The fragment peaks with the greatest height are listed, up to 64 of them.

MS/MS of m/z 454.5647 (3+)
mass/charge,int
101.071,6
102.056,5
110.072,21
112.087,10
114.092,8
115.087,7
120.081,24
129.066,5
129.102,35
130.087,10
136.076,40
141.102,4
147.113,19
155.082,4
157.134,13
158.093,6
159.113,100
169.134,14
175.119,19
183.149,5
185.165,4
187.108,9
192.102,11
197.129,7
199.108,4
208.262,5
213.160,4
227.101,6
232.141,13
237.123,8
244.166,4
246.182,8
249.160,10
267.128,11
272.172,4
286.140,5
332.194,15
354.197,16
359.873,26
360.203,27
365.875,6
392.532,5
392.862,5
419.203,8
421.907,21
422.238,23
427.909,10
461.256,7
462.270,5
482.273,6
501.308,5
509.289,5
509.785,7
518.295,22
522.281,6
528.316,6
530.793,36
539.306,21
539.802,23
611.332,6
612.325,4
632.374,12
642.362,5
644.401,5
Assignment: SVPGRRPS[+79.9663]VNGR
Est. probability: 0.90
PTMs: phosphorylation on S8; Elemental formula: C52H93N22O19P; Theoretical neutral mass: 1360.6725 Da; Matched intensity: 29%; Bond coverage: 3 of 11; Organism: Neurospora crassa; Neutral mass: 1360.672 Da
Matched peaks:
175.119 → y1
232.141 → y2
392.532 → y10^3
187.108 → b2
158.093 → y1-NH3
611.332 → y6-H3PO4
462.270 → y8-H3PO4^2
539.306 → y10-H3PO4^2
159.113 → a2
421.907 → precursor-H3PO4^3
112.087 → immonium R-NH3
422.238 → precursor-H3PO4^3+i

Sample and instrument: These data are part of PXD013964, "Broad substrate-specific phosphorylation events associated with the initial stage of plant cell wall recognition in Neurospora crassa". The sample comes from Neurospora crassa. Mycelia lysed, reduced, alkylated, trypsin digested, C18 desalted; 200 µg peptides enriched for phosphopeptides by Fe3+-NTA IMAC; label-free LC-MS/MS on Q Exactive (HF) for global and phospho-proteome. Conditions of this sample: strain: FGSC 2489; genotype: wild type; medium: Vogel's salts, pre-grown on 2% sucrose; treatment: D-glucose; dose: 2 mM; time: 2 minute; extract: IMAC phosphopeptide enrichment. Proteolysis: trypsin.